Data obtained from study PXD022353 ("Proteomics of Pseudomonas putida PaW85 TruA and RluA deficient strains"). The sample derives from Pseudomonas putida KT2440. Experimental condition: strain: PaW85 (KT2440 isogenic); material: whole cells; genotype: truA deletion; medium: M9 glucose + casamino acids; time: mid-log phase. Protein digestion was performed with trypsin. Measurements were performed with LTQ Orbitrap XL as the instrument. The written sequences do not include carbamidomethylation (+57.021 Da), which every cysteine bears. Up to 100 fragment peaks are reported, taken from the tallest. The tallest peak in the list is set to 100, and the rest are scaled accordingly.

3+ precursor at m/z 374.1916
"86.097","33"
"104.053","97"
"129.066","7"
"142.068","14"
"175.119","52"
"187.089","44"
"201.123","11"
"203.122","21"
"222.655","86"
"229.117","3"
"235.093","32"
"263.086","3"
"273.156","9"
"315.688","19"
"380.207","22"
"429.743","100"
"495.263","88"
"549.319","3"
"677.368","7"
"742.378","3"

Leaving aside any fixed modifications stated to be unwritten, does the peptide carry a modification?
No modification to report.

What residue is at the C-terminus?
Arginine, written R.

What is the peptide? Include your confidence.
MMVEADLRR
Match confidence: 0.99

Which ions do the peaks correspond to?
y1	175.119
y3++	222.655
y5++	315.688
y6++	380.207
y7++	429.743
y8++	495.263
b2	263.086
y6-NH3	742.378
a2	235.093
internal VE-CO	201.123
internal VE	229.117
Imm-L/I	86.097
Imm-M	104.053

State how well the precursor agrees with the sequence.
That is an error of +0.1 ppm, since the calculated m/z is 374.1916.